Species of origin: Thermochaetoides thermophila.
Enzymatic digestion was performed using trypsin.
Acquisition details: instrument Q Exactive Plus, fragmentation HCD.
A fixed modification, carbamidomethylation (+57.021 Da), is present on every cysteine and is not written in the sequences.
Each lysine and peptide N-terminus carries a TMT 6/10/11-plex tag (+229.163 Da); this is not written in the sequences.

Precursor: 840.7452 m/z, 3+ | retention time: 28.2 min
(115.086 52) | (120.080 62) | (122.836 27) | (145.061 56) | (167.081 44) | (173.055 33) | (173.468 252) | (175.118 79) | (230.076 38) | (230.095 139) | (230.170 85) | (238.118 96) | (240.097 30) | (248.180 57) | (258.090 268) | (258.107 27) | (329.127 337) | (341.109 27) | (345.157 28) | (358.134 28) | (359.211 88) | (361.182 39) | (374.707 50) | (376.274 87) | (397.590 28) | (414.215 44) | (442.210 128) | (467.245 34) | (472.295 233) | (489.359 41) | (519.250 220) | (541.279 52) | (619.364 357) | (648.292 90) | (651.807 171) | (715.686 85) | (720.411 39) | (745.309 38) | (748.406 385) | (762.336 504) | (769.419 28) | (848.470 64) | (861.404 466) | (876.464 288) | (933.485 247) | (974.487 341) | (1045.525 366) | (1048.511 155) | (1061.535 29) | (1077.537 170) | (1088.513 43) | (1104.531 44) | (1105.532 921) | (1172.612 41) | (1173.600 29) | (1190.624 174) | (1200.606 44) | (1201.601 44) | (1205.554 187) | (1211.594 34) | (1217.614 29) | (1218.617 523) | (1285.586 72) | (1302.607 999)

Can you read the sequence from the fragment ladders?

The precursor has m/z 840.7452 and charge 3+, which gives a neutral mass of 2519.214 Da.

For the y series, read from the C-terminus and start from water plus a proton (19.018):
y1 175.118: +156.100 = R
y ion 361.182: +186.064 = a mass that would fit W, or A + D, or E + G
y ion 519.250: +158.068 = a mass that would fit A + S, or G + T
y ion 648.292: +129.042 = E
y ion 762.336: +114.044 = N
y ion 861.404: +99.068 = V
y ion 974.487: +113.083 = L/I
y ion 1045.525: +71.038 = A
y ion 1205.554: +160.029 = C(+57.02)
y ion 1302.607: +97.053 = P
What is left from the last y ion to MH+: 1217.61 = a gap of unknown composition

Here is the b series, read from the N-terminus and starting from a proton (1.007):
b1 359.211: +358.204 = E with the terminal +229.16
b2 472.295: +113.084 = L/I
b3 619.364: +147.069 = F
b4 748.406: +129.042 = E
b5 876.464: +128.058 = Q
b6 933.485: +57.021 = G
b7 1048.511: +115.026 = a gap consistent with D
b8 1105.532: +57.021 = G
b9 1218.617: +113.085 = L/I

So far the sequence reads ELFEQG<gap 115.026>GLPCALVNE<gap 158.068><gap 186.064>R, with masses in place of the unread parts. L is written for L/I.

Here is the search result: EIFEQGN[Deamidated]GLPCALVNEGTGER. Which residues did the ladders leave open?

115.026: N[Deamidated], 115.027 by calculation
158.068: GT, 158.069 by calculation
186.064: GE, 186.064 by calculation
Peptide mass: 2519.217 Da (calculated).

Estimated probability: 0.99
Ion assignments:
120.08: immonium F
145.06: internal-GN[Deamidated]-CO
173.06: internal-GN[Deamidated]
175.12: y1+
230.08: internal-GN[Deamidated]G
230.10: internal-PC-CO
230.17: tag ion
240.10: internal-EQ-H2O
258.09: internal-PC
258.11: internal-EQ
329.13: internal-PCA
345.16: internal-CAL
358.13: internal-QGN[Deamidated]G
359.21: b1+
361.18: y3+
442.21: internal-LPCA
472.30: b2+
519.25: y5+
541.28: internal-PCALV
619.36: b3+
648.29: y6+
651.81: y12++
720.41: a4+
745.31: y7-NH3+
748.41: b4+
762.34: y7+
848.47: a5+
861.40: y8+
876.46: b5+
933.49: b6+
974.49: y9+
1045.53: y10+
1048.51: b7+
1077.54: a8+
1088.51: b8-NH3+
1105.53: b8+
1190.62: a9+
1200.61: b9-H2O+
1201.60: b9-H2O+ 13C
1205.55: y11+
1218.62: b9+
1285.59: y12-NH3+
1302.61: y12+